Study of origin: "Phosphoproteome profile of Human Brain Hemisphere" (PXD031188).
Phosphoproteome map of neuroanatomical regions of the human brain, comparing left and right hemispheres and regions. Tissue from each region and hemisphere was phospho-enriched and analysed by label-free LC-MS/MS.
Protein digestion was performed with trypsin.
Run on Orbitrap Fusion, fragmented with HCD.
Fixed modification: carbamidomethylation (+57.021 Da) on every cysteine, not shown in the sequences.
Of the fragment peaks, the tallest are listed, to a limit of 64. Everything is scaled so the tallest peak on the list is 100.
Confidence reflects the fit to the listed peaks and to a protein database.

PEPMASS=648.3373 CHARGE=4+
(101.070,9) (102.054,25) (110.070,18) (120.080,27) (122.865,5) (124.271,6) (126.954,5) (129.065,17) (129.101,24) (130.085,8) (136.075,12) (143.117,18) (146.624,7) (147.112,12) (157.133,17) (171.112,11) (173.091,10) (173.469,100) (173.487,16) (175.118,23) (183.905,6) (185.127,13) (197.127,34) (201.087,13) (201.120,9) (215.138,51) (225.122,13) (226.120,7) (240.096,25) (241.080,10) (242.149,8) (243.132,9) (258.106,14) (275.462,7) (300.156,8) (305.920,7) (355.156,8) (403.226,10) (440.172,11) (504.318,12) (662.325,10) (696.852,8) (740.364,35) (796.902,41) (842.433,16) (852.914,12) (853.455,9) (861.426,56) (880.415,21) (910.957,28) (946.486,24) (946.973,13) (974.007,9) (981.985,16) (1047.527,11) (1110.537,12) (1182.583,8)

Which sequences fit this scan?
#1 EIKQEAAVELSQLRDPQHDLDR | 99%

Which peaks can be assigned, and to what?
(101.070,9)[Q immonium] (102.054,25)[a1] (110.070,18)[H immonium] (120.080,27)[?] (122.865,5)[?] (124.271,6)[?] (126.954,5)[?] (129.065,17)[?] (129.101,24)[?] (130.085,8)[?] (136.075,12)[?] (143.117,18)[int(AV-CO)] (146.624,7)[?] (147.112,12)[?] (157.133,17)[?] (171.112,11)[int(AV)] (173.091,10)[int(EA-CO)] (173.469,100)[?] (173.487,16)[?] (175.118,23)[y1] (183.905,6)[?] (185.127,13)[?] (197.127,34)[?] (201.087,13)[int(EA)] (201.120,9)[int(LS)] (215.138,51)[a2] (225.122,13)[b2-H2O] (226.120,7)[?] (240.096,25)[int(QE-H2O)] (241.080,10)[?] (242.149,8)[int(QL)] (243.132,9)[b2] (258.106,14)[int(QE)] (275.462,7)[?] (300.156,8)[?] (305.920,7)[?] (355.156,8)[?] (403.226,10)[y3] (440.172,11)[?] (504.318,12)[?] (662.325,10)[?] (696.852,8)[y11++] (740.364,35)[y12++] (796.902,41)[y13++] (842.433,16)[?] (852.914,12)[y14-NH3++] (853.455,9)[?] (861.426,56)[y14++] (880.415,21)[y7] (910.957,28)[y15++] (946.486,24)[y16++] (946.973,13)[?] (974.007,9)[?] (981.985,16)[y17++] (1047.527,11)[?] (1110.537,12)[y19++] (1182.583,8)[?]

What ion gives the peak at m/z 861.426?
At m/z 861.426 the ion is y14++, which denotes the last 14 residues (ELSQLRDPQHDLDR), charge 2+.

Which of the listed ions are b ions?
b2.

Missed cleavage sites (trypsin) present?
2 (after K3 and R14).

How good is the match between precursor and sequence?
The m/z should be 648.3359 in theory, so the error is +2.1 ppm.